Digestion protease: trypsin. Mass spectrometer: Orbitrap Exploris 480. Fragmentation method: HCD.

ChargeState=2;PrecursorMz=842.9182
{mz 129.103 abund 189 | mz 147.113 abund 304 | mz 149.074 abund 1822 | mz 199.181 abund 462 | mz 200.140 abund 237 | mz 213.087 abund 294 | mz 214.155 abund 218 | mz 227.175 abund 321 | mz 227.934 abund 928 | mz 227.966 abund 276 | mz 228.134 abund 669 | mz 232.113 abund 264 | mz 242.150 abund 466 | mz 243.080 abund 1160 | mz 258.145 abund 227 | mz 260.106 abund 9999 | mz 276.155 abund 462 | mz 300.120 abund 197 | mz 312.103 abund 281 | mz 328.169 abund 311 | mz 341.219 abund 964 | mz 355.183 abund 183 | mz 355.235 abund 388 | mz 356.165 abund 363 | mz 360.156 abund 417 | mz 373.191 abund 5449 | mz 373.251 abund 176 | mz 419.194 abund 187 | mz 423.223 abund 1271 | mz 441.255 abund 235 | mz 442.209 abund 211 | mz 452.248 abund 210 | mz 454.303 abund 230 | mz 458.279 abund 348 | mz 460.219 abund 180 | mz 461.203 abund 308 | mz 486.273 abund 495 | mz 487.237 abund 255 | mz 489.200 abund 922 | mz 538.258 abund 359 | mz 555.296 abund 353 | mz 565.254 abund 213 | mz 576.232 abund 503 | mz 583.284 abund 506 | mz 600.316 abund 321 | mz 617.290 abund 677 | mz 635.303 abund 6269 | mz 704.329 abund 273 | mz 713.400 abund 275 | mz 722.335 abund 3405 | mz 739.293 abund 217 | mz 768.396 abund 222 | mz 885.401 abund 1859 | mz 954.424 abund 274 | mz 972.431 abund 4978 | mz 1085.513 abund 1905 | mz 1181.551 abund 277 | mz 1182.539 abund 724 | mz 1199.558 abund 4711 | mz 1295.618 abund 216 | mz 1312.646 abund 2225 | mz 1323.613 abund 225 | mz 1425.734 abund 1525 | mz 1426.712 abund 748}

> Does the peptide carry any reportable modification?
No.

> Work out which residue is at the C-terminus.
That is lysine (K).

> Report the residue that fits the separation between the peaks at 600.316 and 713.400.
The match is leucine or isoleucine (L/I): gap 113.084, residue mass 113.084.

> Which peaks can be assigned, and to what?
y1 147.113 | y2 276.155 | y3 423.223 | y5 635.303 | y6 722.335 | y7 885.401 | y8 972.431 | y9 1085.513 | y10 1199.558 | y11 1312.646 | y12 1425.734 | b2 260.106 | b3 373.191 | b4 486.273 | b5 600.316 | b6 713.400 | y1-H2O 129.103 | y2-H2O 258.145 | y5-H2O 617.290 | y6-H2O 704.329 | y8-H2O 954.424 | y10-H2O 1181.551 | y10-NH3 1182.539 | y11-NH3 1295.618 | y13-H2O 2+ 768.396 | b2-NH3 243.080 | b3-H2O 355.183 | b3-NH3 356.165 | a2 232.113 | a4 458.279 | int(LI-CO) 199.181 | int(IN-CO) 200.140 | int(PD) 213.087 | int(QL-CO) 214.155 | int(LI) 227.175 | int(IN) 228.134 | int(QL) 242.150 | int(SPD) 300.120 | int(LIN) 341.219 | int(QLI) 355.235 | int(PDF) 360.156 | int(LINL) 454.303 | int(PDFE) 489.200

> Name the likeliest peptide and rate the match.
MQLINLSYSPDFEK (prob. 0.99)

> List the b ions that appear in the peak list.
b2, b3, b4, b5 and b6.

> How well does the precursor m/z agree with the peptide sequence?
The m/z calculates to 842.9162, so the error is +2.4 ppm.

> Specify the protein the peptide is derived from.
Glutathione S-transferase (LOC101705794, A0AAX6PK27, Heterocephalus glaber), residues 111 to 124.